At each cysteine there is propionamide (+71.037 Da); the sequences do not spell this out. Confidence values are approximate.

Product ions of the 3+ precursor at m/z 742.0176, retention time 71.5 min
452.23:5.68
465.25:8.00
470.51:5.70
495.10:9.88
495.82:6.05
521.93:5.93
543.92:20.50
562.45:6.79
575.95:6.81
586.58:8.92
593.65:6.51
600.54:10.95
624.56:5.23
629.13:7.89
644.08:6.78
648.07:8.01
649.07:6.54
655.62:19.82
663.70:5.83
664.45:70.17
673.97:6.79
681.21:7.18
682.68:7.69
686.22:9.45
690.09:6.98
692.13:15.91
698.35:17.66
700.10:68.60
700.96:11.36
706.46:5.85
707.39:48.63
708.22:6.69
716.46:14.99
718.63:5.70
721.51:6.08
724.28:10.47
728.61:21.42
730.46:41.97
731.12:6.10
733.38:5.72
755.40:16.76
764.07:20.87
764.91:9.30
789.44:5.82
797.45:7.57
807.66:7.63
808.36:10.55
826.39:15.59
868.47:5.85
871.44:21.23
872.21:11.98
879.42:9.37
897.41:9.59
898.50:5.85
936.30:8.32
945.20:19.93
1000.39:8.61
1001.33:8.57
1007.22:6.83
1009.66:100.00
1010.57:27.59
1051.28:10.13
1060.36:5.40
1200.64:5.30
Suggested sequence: LSELDDRADALQAGASQFETS
Match probability: 99%
Other candidates: none found
Formula: C92H146N26O38
Calculated monoisotopic mass: 2223.0291 Da
Mass error: +0.8 ppm
Bonds covered: 10 of 20
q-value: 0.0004
Cleavage: one end was not made by the enzyme
Residues the ladder does not order: L1-A10, T20-S21
Identified fragments:
452.23:5.68 (?)
465.25:8.00 (y4-H2O)
470.51:5.70 (?)
495.10:9.88 (?)
495.82:6.05 (?)
521.93:5.93 (?)
543.92:20.50 (b10^2+)
562.45:6.79 (?)
575.95:6.81 (?)
586.58:8.92 (?)
593.65:6.51 (?)
600.54:10.95 (b11^2+)
624.56:5.23 (?)
629.13:7.89 (?)
644.08:6.78 (?)
648.07:8.01 (?)
649.07:6.54 (?)
655.62:19.82 (?)
663.70:5.83 (?)
664.45:70.17 (b12^2+)
673.97:6.79 (?)
681.21:7.18 (?)
682.68:7.69 (?)
686.22:9.45 (?)
690.09:6.98 (?)
692.13:15.91 (?)
698.35:17.66 (y6)
700.10:68.60 (b13^2+)
700.96:11.36 (?)
706.46:5.85 (?)
707.39:48.63 (?)
708.22:6.69 (?)
716.46:14.99 (?)
718.63:5.70 (?)
721.51:6.08 (?)
724.28:10.47 (?)
728.61:21.42 (b14^2+)
730.46:41.97 (?)
731.12:6.10 (?)
733.38:5.72 (?)
755.40:16.76 (?)
764.07:20.87 (b15^2+)
764.91:9.30 (?)
789.44:5.82 (?)
797.45:7.57 (?)
807.66:7.63 (b16^2+)
808.36:10.55 (y8-H2O)
826.39:15.59 (y8)
868.47:5.85 (?)
871.44:21.23 (b17^2+)
872.21:11.98 (?)
879.42:9.37 (y9-H2O)
897.41:9.59 (y9)
898.50:5.85 (y9 M+1)
936.30:8.32 (?)
945.20:19.93 (b18^2+)
1000.39:8.61 (?)
1001.33:8.57 (?)
1007.22:6.83 (?)
1009.66:100.00 (b19^2+)
1010.57:27.59 (?)
1051.28:10.13 (?)
1060.36:5.40 (?)
1200.64:5.30 (?)

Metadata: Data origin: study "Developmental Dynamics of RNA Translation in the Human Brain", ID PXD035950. The sample originates from Homo sapiens. Recorded for this sample: material: neurons. The protease used was trypsin. Fragmentation was carried out by CID, with LTQ Orbitrap Velos as the instrument. Fragment masses are of low resolution, good to about 0.5 m/z.